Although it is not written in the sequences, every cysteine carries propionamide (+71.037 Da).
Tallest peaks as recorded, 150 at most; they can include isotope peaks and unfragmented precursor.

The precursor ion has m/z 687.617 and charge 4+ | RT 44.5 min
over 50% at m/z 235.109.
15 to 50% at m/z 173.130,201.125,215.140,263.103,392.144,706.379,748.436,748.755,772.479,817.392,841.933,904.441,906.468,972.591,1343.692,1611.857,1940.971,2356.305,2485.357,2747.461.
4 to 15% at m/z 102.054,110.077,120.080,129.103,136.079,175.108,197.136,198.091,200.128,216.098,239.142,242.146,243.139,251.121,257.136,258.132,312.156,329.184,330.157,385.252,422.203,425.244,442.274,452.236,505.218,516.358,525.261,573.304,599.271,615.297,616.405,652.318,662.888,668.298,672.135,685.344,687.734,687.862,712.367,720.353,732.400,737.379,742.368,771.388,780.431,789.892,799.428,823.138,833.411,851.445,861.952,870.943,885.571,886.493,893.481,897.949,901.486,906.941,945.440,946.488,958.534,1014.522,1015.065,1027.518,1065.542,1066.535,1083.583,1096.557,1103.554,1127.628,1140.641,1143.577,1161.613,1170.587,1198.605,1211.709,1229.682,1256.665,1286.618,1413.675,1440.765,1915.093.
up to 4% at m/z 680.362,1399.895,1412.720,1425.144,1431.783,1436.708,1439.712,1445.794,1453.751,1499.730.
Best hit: DFEISQLLSKIEDEQSLGAQLQKK
Probability: 90%
Other possibilities: none in contention
Modifications: none
Formula: C120H199N31O42
Share of listed intensity explained: 27%
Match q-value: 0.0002
Peak identities:
mz,ion
516.358,y4
972.591,y9
1229.682,y11
737.379,y13(2+)
901.486,y16(2+)
2356.305,y21
2485.357,y22
263.103,b2
392.144,b3
833.411,b7
946.488,b8
1161.613,b10
129.103,y1-H2O
235.109,a2
2747.461,prec
329.184,ISQ internal
102.054,immonium E
120.080,immonium F

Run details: Species: Dicentrarchus labrax. Experimental condition: run type: pooled QC. enzyme=trypsin. The instrument in this experiment was TripleTOF 5600.